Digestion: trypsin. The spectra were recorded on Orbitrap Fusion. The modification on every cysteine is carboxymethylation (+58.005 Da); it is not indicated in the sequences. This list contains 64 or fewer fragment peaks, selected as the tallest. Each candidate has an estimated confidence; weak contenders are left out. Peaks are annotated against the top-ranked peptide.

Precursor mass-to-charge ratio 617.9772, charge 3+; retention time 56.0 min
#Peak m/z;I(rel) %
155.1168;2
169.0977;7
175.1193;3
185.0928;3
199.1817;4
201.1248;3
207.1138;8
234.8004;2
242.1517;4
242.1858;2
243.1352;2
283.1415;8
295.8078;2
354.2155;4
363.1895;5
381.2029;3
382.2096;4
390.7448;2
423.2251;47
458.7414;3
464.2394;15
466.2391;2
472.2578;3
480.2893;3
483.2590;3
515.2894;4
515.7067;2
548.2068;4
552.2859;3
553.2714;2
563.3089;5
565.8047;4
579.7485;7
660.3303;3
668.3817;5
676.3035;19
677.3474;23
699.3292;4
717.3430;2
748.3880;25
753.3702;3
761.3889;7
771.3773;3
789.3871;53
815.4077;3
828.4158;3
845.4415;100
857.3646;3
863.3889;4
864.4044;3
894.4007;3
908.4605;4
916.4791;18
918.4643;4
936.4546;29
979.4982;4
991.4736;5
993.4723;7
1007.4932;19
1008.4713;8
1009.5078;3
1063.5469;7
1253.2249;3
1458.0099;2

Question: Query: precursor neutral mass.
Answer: 1850.910 Da, from (m/z − 1.00728) × 3.

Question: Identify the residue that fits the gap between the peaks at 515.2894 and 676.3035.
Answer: Observed 161.0141, residue mass 161.0147, matched to cysteine (C) with carboxymethylation.

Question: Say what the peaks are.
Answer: 169.0977 int(AP) | 201.1248 int(VT) | 242.1858 b(2) | 283.1415 int(PAN) | 363.1895 y(3) | 382.2096 int(PANV) | 423.2251 y(8)^2 | 458.7414 y(9)^2 | 464.2394 y(4) | 483.2590 int(PANVT) | 515.2894 b(5) | 563.3089 y(5) | 660.3303 y(6)-NH3 | 676.3035 b(6) | 677.3474 y(6) | 748.3880 y(7) | 761.3889 a(7) | 771.3773 b(7)-H2O | 789.3871 b(7) | 828.4158 y(8)-NH3 | 845.4415 y(8) | 908.4605 a(8) | 916.4791 y(9) | 936.4546 b(8) | 979.4982 a(9) | 1007.4932 b(9) | 1063.5469 y(10)

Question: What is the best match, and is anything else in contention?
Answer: KLGESCIFAPANVTSEK, probability 99%

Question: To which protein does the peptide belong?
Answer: 3-hydroxyacyl-CoA dehydrogenase type-2 (Hsd17b10, O08756), residues 53 to 69.

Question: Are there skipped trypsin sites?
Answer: Yes, 1; the enzyme did not cut after K1.

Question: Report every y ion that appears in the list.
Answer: y3, y4, y5, y6, y7, y8, y9 and y10.